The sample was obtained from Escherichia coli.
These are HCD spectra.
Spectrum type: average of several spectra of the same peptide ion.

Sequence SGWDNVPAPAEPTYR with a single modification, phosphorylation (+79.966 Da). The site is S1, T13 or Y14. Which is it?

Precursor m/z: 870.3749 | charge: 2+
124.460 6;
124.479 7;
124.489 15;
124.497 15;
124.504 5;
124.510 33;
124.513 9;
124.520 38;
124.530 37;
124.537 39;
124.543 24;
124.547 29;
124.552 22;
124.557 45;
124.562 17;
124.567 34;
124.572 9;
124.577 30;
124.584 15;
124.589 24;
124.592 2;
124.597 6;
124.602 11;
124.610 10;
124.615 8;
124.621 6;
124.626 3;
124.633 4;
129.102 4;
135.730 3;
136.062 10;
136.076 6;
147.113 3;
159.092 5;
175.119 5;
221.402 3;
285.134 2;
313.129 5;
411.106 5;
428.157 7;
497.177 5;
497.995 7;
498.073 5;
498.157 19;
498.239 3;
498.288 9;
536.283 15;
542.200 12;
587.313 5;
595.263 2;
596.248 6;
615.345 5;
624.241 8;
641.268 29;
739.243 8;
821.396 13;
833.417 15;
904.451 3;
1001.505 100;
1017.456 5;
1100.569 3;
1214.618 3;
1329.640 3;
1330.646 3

The site is S1: S[+79.9663]GWDNVPAPAEPTYR. The evidence from y4 at 536.283, y7 at 833.417 and y9 at 1001.505 fits S1 and not T13. Judged by y4 at 536.283, y7 at 833.417 and y9 at 1001.505, the fit is to S1 and not to Y14.

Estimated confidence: secure
Peak labels:
175.119 y1
536.283 y4
833.417 y7
904.451 y8
1001.505 y9
1100.569 y10
1214.618 y11
1329.640 y12
411.106 b3
739.243 b6
313.129 b3-98
428.157 b4-98
542.200 b5-98
641.268 b6-98
136.076 immonium Y
159.092 immonium W
1330.646 y12 iso1